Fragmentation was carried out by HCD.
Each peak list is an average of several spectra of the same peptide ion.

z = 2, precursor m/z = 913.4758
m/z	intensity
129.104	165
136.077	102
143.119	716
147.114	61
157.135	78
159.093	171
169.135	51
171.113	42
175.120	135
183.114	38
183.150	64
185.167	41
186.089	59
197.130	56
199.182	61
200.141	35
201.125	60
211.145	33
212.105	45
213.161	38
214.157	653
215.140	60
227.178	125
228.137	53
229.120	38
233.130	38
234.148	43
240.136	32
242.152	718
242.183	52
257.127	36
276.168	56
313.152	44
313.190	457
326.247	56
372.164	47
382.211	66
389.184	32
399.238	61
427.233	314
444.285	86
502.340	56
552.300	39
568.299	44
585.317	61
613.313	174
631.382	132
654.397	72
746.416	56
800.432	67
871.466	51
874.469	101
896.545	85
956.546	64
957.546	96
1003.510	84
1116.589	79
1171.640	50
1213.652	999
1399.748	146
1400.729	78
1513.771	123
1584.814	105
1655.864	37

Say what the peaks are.
  175.12 y1
  276.17 y2
  502.34 y4
  631.38 y5
  746.42 y6
  874.47 y7
  1003.51 y8
  1116.59 y9
  1213.65 y10
  1399.75 y11
  1513.77 y12
  1584.81 y13
  1655.86 y14
  171.11 b1
  242.15 b2
  313.19 b3
  427.23 b4
  613.31 b5
  143.12 a1
  214.16 a2
  399.24 a4
  585.32 a5
  183.15 internal PL-CO
  186.09 internal AN
  197.13 internal LT-H2O
  199.18 internal LL-CO
  211.15 internal PL
  215.14 internal LT
  227.18 internal LL
  257.13 internal AAN
  372.16 internal ANW
  159.09 imm. W
  1400.73 y11 M+1

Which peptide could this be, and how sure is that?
{"(+57.02)-LAANWPLEQDELLTR": "confident"}

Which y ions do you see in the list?
y1, y2, y4, y5, y6, y7, y8, y9, y10, y11, y12, y13 and y14.

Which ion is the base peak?
The peak at m/z 1213.652 is assigned to y10, which represents the last 10 residues (PLEQDELLTR), charge 1+.